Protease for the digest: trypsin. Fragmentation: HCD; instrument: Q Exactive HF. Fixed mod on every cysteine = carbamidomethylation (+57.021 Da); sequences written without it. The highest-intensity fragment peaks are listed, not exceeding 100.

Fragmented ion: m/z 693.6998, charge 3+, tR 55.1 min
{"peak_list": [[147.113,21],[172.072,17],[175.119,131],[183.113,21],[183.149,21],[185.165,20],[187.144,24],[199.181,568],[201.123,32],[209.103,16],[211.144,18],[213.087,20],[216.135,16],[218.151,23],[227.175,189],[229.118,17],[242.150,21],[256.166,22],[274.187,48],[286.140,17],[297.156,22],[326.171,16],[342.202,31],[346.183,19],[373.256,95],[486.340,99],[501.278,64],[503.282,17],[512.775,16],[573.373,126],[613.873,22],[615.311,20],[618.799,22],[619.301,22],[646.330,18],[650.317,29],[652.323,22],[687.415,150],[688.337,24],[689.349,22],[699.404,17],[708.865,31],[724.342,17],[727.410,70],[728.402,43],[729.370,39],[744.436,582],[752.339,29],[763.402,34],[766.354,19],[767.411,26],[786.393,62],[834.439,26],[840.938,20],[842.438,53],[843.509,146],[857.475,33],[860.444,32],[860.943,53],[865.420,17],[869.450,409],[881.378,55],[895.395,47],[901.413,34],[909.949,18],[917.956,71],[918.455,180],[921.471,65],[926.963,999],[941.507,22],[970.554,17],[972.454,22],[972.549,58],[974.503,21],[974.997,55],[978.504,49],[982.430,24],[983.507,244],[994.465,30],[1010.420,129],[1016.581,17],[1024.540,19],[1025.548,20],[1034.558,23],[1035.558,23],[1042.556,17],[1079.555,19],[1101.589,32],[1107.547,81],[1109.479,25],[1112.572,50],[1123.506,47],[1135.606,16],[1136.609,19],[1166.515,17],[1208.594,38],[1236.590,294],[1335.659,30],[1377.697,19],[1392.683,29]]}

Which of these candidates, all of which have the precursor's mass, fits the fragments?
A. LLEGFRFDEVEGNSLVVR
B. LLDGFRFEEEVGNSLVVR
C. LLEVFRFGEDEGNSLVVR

B, peptide LLDGFRFEEEVGNSLVVR. How many b and y ions does each candidate match? 16 for A, 25 for B and 12 for C.

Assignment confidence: firm, 99%
Annotation: {"y(16)^2+": 926.963, "y(7)": 744.436, "a(2)": 199.181, "y(15)^2+": 869.450, "b(10)": 1236.590, "y(17)^2+": 983.507, "b(2)": 227.175, "y(16)-17^2+": 918.455, "y(6)": 687.415, "y(8)": 843.509, "y(1)": 175.119, "y(5)": 573.373, "y(4)": 486.340, "y(3)": 373.256, "b(9)": 1107.547, "y(16)-18^2+": 917.956, "y(7)-17": 727.410, "y(9)": 972.549, "y(17)-17^2+": 974.997, "y(15)-17^2+": 860.943, "b(8)": 978.504, "y(2)": 274.187, "a(10)": 1208.594, "y(10)": 1101.589, "y(15)-18^2+": 860.444, "int(SL)": 201.123, "b(3)": 342.202, "b(11)": 1335.659, "b(12)": 1392.683, "y(13)^2+": 767.411, "b(12)-17^2+": 688.337, "b(10)^2+ isotope": 619.301, "b(10)^2+": 618.799, "y(12)^2+": 689.349, "y(17)-18^2+": 974.503, "int(SL-18)": 183.113, "y(14)^2+": 840.938, "y(12)": 1377.697, "a(9)": 1079.555, "int(LD)": 229.118, "int(GN)": 172.072, "int(LDG)": 286.140}
Likely interfering peptide: SKAEQALNVTLSAIM(+15.99)DAVAK (3+), giving y(1) 147.113, b(2) 216.135, y(2) 218.151, y(5) 503.282, b(6) 615.311, y(6) 650.317, y(7) 763.402, y(8) 834.439, b(8) 842.438, y(9) 921.471, b(9) 941.507, y(10) 1034.558, b(10) 1042.556, y(11) 1135.606